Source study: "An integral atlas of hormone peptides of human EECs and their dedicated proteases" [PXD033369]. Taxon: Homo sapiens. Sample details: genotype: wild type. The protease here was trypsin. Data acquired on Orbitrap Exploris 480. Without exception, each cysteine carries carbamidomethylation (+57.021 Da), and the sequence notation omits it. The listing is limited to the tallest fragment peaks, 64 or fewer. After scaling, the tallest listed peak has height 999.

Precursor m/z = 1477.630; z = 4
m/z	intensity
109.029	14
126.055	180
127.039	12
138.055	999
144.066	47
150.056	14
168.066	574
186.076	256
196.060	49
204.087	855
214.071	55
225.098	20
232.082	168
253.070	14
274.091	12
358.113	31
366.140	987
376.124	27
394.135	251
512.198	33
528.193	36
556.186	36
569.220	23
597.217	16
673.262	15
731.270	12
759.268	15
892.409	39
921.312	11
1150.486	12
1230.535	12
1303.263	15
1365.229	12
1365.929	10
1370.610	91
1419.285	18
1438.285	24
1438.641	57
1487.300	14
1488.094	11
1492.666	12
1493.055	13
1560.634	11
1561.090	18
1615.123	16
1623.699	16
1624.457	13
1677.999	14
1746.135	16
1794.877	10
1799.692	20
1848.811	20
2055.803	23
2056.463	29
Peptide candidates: unidentified
Observed mass: 5906.491 Da